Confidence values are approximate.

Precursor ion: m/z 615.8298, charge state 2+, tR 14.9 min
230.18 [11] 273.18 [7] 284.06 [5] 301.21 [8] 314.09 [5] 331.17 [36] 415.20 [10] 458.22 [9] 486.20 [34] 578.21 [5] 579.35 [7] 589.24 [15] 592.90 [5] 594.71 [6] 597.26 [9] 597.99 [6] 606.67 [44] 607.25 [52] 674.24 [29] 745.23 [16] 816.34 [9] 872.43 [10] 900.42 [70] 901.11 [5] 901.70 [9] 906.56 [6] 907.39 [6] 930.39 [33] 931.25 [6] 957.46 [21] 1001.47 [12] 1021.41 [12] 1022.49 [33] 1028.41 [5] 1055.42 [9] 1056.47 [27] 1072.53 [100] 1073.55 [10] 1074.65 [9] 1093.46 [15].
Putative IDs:
- (tmt)-ANAMGPEGVR (prob. 0.99)
Modifications: a TMT 6/10/11-plex tag on the N-terminus; Formula: C48[13C]4H88N15[15N]O16S; Theoretical neutral mass: 1229.6389 Da; Error: +5.0 ppm; Intensity explained: 57%; Bond coverage: 7 of 9; Protein match: Enoyl-[acyl-carrier-protein] reductase [NADH] FabI (fabI, P0AEK5); Location: 174-183; Organism: Escherichia coli; Neutral mass: 1229.645 Da; Specificity: one end was not made by the enzyme
Assigned peaks: 273.18 [a1], 301.21 [b1], 314.09 [y3-NH3], 331.17 [y3], 415.20 [b2], 458.22 [a3], 486.20 [b3], 589.24 [a4], 597.26 [y6-NH3], 607.25 [precursor-H2O^2], 674.24 [b5], 745.23 [y7], 816.34 [y8], 872.43 [a7], 900.42 [b7], 930.39 [y9], 931.25 [y9 iso1], 957.46 [b8], 1028.41 [a9], 1056.47 [b9]

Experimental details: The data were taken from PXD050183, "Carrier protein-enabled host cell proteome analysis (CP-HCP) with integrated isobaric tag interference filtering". Origin (species): Escherichia coli. The protein sample was treated with trypsin for digestion. The spectra come from Orbitrap Fusion, and fragmentation was by CID. Low-resolution MS/MS; allow 0.5 m/z on fragment masses.